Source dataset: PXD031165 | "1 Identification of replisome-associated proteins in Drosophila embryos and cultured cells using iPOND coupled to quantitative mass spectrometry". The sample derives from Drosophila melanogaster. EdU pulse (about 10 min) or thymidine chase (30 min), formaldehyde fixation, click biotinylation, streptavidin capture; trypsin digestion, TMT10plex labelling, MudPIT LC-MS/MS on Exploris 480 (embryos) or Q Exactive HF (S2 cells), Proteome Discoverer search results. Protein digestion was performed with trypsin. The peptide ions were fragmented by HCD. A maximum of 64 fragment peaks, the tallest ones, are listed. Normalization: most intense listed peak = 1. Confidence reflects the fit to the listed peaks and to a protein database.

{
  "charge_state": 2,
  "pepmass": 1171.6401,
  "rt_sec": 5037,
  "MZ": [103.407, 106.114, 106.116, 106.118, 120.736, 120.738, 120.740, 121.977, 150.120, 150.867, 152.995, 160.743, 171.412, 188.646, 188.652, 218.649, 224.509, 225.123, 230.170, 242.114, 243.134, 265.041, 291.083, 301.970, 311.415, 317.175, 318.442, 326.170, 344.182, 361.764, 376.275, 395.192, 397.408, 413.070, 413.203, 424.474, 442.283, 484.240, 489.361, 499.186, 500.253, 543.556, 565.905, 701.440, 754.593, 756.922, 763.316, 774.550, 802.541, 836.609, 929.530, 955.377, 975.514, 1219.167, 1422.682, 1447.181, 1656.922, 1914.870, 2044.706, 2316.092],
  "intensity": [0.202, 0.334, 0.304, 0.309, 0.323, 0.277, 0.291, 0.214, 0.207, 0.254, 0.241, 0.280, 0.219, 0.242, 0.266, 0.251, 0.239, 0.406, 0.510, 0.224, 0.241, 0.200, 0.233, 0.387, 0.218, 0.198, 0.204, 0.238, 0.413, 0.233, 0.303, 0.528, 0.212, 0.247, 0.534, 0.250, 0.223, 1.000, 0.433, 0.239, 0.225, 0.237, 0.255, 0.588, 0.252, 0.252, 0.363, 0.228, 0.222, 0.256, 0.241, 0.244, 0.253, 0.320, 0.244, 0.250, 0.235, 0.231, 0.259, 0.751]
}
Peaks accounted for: 376.275 -> y1 +K[+229.1629] | 489.361 -> y2 +L | 701.440 -> y4 +PD | 929.530 -> y6 +PM | 243.134 -> b2 +[+42.0106]-SL | 344.182 -> b3 +T | 225.123 -> b2-H2O | 326.170 -> b3-H2O | 413.203 -> b4-H2O | 484.240 -> b5-H2O | 230.170 -> tag ion
Peptide call: [+42.0106]-SLTSAAGIISLLDEPMPDLK[+229.1629]
Confidence in the match: highly likely, 90%
Alternative assignments: -
Molecular formula: C101[13C]4H177N22[15N]O34S | Theoretical neutral mass: 2341.2654 Da | Share of listed intensity explained: 27% | Protein: 26S proteasome non-ATPase regulatory subunit 1 (Rpn2, Q9V3P6) | Position in protein: 2-21 | Organism: Drosophila melanogaster | Order taken from the database: S1-L2, S4-E14, P15-M16, P17-D18